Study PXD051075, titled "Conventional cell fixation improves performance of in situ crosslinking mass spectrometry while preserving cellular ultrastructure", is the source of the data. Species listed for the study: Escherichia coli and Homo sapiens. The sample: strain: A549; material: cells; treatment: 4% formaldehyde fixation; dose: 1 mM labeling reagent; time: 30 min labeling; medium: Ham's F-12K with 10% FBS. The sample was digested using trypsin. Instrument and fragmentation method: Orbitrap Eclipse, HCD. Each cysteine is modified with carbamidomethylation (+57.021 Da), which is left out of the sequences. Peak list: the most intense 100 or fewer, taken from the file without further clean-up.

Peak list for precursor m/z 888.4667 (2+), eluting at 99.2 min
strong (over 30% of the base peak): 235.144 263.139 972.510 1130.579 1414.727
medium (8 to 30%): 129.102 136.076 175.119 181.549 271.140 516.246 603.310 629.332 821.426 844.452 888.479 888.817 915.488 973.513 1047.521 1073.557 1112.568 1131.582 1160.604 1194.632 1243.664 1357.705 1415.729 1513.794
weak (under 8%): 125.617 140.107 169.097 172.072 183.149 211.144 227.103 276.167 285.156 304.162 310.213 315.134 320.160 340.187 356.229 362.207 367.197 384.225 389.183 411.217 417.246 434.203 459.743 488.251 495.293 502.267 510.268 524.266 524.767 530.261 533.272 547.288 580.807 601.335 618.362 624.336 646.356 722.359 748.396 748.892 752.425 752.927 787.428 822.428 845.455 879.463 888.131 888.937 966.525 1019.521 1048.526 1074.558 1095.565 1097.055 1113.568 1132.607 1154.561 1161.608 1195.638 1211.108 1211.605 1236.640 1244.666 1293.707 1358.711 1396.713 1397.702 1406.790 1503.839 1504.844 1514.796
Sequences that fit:
- VYVGNLGTGAGK[Propionyl]GELER - 0.90
Modified residues: propionylation on K12; Monoisotopic mass: 1774.9214 Da; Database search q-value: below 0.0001; From protein: Serine/arginine-rich splicing factor 7 (SRSF7, Q16629); Protein positions: 13-29; Precursor neutral mass: 1774.919 Da; Residues whose order the peaks leave open: V1-Y2, G13-E14
Fragment ions: 136.08 [imm Y]; 172.07 [internal-GN]; 175.12 [y1]; 235.14 [a2]; 263.14 [b2]; 271.14 [internal-VGN]; 285.16 [internal-GNL]; 304.16 [y2]; 320.16 [internal-YVG]; 362.21 [b3]; 384.23 [internal-VGNL]; 417.25 [y3]; 434.20 [internal-YVGN]; 516.25 [b5-NH3]; 533.27 [b5]; 603.31 [y5]; 618.36 [a6]; 629.33 [b6-NH3]; 646.36 [b6]; 748.40 [y15-H2O++]; 748.89 [y15-H2O++ M+1]; 787.43 [y6]; 844.45 [y7]; 845.46 [y7 M+1]; 879.46 [p-H2O++]; 915.49 [y8]; 972.51 [y9]; 973.51 [y9 M+1]; 1073.56 [y10]; 1074.56 [y10 M+1]; 1112.57 [y11-H2O]; 1113.57 [y11-H2O M+1]; 1130.58 [y11]; 1131.58 [y11 M+1]; 1243.66 [y12]; 1244.67 [y12 M+1]; 1357.71 [y13]; 1358.71 [y13 M+1]; 1396.71 [y14-H2O]; 1397.70 [y14-NH3]; 1414.73 [y14]; 1415.73 [y14 M+1]; 1513.79 [y15]; 1514.80 [y15 M+1]